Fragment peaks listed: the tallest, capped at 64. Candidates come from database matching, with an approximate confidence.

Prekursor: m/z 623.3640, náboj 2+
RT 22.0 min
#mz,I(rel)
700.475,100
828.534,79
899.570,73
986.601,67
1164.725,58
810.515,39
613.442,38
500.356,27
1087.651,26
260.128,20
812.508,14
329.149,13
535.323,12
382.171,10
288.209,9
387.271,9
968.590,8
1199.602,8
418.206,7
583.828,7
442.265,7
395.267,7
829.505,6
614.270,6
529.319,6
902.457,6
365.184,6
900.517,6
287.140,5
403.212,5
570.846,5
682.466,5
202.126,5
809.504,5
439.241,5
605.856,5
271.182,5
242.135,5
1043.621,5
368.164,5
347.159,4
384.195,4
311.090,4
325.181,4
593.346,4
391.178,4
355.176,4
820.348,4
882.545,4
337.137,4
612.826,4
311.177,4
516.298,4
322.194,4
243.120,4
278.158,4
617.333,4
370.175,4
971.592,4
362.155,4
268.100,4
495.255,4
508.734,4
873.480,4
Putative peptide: SATSAQSLLVIR
Est. probability: 99%
Elemental formula: C53H96N16O18
Theoretical neutral mass: 1244.7089 Da
Precursor error: +3.7 ppm
Matched intensity: 66%
Bonds covered: 9 of 11
Order taken from the database: S1-A2, I11-R12
Labelled peaks:
700.475: y6
828.534: y7
899.570: y8
986.601: y9
810.515: y7-H2O
613.442: y5
500.356: y4
1087.651: y10
260.128: b3
329.149: b4-H2O
535.323: y10-H2O 2+
288.209: y2
387.271: y3
968.590: y9-H2O
442.265: int. QSLL
570.846: y11-H2O 2+
682.466: y6-H2O
347.159: b4
882.545: y8-NH3

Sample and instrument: The digestion used trypsin. Acquired on timsTOF Pro.